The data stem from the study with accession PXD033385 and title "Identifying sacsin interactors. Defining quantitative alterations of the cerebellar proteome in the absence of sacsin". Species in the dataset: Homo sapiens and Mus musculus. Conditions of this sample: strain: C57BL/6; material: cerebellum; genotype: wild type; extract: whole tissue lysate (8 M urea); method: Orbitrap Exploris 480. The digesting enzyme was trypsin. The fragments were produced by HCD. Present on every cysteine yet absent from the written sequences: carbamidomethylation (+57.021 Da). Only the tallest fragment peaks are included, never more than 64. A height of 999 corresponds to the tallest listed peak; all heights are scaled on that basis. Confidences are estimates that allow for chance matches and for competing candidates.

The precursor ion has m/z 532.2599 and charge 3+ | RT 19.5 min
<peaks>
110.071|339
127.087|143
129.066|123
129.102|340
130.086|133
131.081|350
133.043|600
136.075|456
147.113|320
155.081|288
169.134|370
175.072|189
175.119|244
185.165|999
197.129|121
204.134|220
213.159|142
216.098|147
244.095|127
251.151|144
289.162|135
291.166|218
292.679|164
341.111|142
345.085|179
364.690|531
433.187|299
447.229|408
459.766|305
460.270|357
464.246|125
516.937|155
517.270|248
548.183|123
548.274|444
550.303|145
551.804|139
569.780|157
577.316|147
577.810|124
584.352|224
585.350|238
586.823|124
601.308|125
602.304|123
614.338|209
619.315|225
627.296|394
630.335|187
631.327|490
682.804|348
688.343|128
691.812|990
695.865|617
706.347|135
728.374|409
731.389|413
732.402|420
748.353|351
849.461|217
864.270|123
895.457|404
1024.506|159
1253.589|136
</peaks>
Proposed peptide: VIEDNEYTAREGAK [99%]
Modified residues: none
Elemental formula: C67H107N19O26
Calculated monoisotopic mass: 1593.7635 Da
Intensity explained: 33%
Bond coverage: 8 of 13
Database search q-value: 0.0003
Observed mass: 1593.758 Da
Identified fragments:
129.102,y1-H2O
130.086,y1-NH3
136.075,imm. Y
147.113,y1
185.165,a2
213.159,b2
569.780,y10(2+)
627.296,y11(2+)
682.804,y12-H2O(2+)
691.812,y12(2+)
732.402,y7
748.353,y13(2+)
895.457,y8
1024.506,y9
1253.589,y11